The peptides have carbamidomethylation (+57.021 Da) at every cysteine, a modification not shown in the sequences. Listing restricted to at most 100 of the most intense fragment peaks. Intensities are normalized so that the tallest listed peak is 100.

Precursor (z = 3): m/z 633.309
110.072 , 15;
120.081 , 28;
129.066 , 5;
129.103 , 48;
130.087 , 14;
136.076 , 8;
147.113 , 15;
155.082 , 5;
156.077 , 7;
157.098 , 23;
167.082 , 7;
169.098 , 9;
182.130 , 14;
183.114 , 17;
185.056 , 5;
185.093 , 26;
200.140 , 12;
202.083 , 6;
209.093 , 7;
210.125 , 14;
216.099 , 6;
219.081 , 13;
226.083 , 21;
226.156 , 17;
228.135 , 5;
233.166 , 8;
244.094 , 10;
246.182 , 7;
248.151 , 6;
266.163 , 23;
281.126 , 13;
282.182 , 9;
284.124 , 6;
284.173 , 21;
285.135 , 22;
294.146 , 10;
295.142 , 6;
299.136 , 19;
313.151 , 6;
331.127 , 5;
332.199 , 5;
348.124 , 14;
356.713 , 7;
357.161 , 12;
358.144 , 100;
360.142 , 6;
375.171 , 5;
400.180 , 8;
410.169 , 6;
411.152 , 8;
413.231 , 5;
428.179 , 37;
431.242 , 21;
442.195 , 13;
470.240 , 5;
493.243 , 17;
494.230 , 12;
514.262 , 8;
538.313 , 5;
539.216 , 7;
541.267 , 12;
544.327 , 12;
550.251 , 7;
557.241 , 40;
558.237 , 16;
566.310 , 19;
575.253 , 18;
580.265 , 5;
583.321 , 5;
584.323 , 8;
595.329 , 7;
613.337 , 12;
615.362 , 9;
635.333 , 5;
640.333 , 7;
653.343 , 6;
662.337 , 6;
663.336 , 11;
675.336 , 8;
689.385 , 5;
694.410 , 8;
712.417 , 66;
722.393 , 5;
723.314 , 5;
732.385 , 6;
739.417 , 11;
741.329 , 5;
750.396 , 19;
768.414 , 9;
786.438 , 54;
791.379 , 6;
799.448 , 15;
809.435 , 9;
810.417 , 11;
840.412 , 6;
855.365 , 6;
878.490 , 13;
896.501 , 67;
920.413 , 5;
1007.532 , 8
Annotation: 147.113 = y(1) +K, 284.173 = y(2) +H, 431.242 = y(3) +F, 544.327 = y(4) +L, 615.362 = y(5) +A, 712.417 = y(6) +P, 356.713 = y(6)++, 799.448 = y(7) +S, 896.501 = y(8) +P, 662.337 = y(12)++, 228.135 = b(2) +QV, 375.171 = b(3) +M(+15.99), 575.253 = b(5) +AE, 129.103 = y(1)-H2O, 130.087 = y(1)-NH3, 266.163 = y(2)-H2O, 413.231 = y(3)-H2O, 878.490 = y(8)-H2O, 1007.532 = y(9)-H2O, 210.125 = b(2)-H2O, 357.161 = b(3)-H2O, 358.144 = b(3)-NH3, 557.241 = b(5)-H2O, 741.329 = b(7)-H2O, 855.365 = b(8)-H2O, 200.140 = a(2), 281.126 = int(PSN-H2O), 282.182 = int(PAL), 299.136 = int(PSN), 331.127 = int(SNE), 332.199 = int(ALF), 348.124 = int(M(+15.99)AE), 428.179 = int(EPSN), 566.310 = int(PALFH), 613.337 = int(PSPALF), 110.072 = imm. H, 120.081 = imm. F
Match: QVM(+15.99)AEPSNEPSPALFHK (confident, 99%)
Mods: oxidation on M3 | Calculated monoisotopic mass: 1896.9040 Da | Explained intensity: 54% | Backbone bonds with an ion: 11 of 16 | Protein match: Histone-lysine N-methyltransferase SMYD1 (SMYD1, Q8NB12) | Protein positions: 472-488 | Residues the ladder does not order: Q1-V2, A4-E5, P6-E9

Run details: Source species: Homo sapiens. Frag. method: HCD.